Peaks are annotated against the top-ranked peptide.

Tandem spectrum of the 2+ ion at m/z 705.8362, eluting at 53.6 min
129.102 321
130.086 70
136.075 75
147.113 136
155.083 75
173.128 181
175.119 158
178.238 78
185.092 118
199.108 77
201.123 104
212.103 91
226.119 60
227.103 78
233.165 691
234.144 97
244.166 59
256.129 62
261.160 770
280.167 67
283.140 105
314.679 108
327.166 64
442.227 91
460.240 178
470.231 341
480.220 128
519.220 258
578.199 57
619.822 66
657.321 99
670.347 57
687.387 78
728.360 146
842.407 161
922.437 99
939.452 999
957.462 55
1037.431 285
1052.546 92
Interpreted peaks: y_1 +K = 147.11, y_2 +S = 234.14, y_4 +PE = 460.24, y_9 = 1037.43, y_9++ = 519.22, b_2 +FL = 261.16, y_1-H2O = 129.10, y_1-NH3 = 130.09, y_4-H2O = 442.23, y_6-H3PO4 = 657.32, y_7-H3PO4 = 728.36, y_8-H3PO4 = 842.41, y_9-H3PO4 = 939.45, y_9-H3PO4++ = 470.23, y_10-H3PO4 = 1052.55, a_2 = 233.17, internal PE-CO = 199.11, internal PN = 212.10, internal QP = 226.12, internal PE = 227.10, internal PNA = 283.14, internal PNAS[Phospho]Q = 578.20
Peptide: FLIPNAS[Phospho]QPESK [99%]
Modifications: phosphorylation on S7
Molecular formula: C60H96N15O22P
Calculated mass: 1409.6592 Da
Bond coverage: 5 of 11
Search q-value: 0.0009
From protein: 14-3-3 protein zeta/delta (Ywhaz, P63101)
Location: 104-115

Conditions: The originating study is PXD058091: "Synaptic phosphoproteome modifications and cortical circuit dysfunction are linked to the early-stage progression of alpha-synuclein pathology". Taxonomy: Mus musculus. Conditions of this sample: strain: C57; material: sensorimotor cortex homogenate; treatment: monomeric alpha-synuclein (control); time: 3 months post-injection; extract: phosphopeptide enrichment (PolyMAC). Digest: trypsin. The instrument was Orbitrap Fusion Lumos, and the fragmentation method was HCD.